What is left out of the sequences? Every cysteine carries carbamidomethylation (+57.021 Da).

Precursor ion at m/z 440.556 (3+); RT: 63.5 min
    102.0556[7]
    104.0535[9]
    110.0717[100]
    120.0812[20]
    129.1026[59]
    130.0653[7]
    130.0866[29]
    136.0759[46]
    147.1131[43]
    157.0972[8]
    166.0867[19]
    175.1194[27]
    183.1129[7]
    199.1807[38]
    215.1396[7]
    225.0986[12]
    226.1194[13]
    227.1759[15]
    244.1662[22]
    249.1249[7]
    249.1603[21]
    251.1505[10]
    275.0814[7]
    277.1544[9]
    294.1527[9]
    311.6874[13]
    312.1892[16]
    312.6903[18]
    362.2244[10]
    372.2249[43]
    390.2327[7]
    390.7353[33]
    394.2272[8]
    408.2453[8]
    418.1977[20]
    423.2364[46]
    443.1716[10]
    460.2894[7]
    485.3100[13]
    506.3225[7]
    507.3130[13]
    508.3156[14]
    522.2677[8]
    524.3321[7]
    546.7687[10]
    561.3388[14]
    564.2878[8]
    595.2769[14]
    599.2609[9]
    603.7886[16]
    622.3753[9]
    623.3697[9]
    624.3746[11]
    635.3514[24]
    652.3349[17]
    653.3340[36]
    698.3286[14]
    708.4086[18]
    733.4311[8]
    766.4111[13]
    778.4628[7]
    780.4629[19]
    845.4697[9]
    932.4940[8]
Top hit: INCSHFTTIAR - secure
Modified residues: only the fixed ones; Elemental formula: C56H90N18O17S; Calculated mass: 1318.6452 Da; Bonds covered: 8 of 10; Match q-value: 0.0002; Observed mass: 1318.646 Da; Residues whose order the peaks leave open: T8-A10
Marked peaks: 110.0717 imm H | 423.2364 y7(2+) | 175.1194 y1 | 120.0812 imm F | 708.4086 y6 | 603.7886 y10(2+) | 561.3388 y5 | 595.2769 y10-NH3(2+) | 546.7687 y9(2+) | 845.4697 y7 | 932.4940 y8 | 460.2894 y4

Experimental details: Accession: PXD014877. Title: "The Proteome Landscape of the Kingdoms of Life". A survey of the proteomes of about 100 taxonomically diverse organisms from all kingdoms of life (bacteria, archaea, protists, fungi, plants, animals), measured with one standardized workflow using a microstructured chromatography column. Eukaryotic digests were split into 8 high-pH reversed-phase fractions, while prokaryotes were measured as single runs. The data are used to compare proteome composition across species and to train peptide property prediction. Conditions of this sample: organism: Gallus gallus; fraction: high-pH fraction 7. Protease: trypsin. Run on Q Exactive, fragmented with HCD.